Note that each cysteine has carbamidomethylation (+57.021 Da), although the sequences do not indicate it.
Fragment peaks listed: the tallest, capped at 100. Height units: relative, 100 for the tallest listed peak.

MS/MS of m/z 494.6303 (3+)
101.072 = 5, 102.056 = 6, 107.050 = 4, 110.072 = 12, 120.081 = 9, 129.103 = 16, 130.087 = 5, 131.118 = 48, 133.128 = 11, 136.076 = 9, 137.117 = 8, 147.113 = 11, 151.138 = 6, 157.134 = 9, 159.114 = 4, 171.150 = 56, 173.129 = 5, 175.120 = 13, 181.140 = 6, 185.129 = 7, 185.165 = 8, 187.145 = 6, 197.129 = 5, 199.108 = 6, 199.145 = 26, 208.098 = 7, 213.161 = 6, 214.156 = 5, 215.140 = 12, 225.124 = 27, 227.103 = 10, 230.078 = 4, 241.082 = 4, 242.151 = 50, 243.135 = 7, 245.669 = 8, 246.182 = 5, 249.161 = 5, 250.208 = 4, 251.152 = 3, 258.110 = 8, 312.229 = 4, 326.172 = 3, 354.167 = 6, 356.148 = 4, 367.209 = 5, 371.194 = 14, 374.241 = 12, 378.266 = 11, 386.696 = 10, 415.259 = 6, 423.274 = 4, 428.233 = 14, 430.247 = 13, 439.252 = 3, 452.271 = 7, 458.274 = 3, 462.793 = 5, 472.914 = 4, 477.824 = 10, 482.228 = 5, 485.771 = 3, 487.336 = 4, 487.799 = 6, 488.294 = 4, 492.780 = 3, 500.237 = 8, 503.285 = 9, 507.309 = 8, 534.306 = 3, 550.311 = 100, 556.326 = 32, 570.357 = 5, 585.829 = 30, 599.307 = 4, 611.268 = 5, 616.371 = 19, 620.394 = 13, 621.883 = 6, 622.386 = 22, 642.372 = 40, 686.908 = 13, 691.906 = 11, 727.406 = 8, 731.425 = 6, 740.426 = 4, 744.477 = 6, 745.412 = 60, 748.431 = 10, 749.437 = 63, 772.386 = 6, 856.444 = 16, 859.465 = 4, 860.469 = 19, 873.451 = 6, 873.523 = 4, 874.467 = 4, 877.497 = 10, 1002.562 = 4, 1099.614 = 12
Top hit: VVLAPEEKEALKR [50%] or VVLAPEEKEALRK [35%]
Explained peaks (top candidate):
m/z 102.056: imm. E
m/z 171.150: a2
m/z 175.120: y1
m/z 199.145: b2
m/z 312.229: b3
m/z 356.148: int. PEE
m/z 487.336: y4
m/z 492.780: y8-H2O(2+)
m/z 550.311: y9(2+)
m/z 585.829: y10(2+)
m/z 642.372: y11(2+)
m/z 691.906: y12(2+)
m/z 744.477: y6
m/z 873.523: y7
m/z 1002.562: y8
m/z 1099.614: y9

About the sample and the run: Biological source: Homo sapiens. Digestion enzyme: trypsin. Peptide fragmentation: HCD.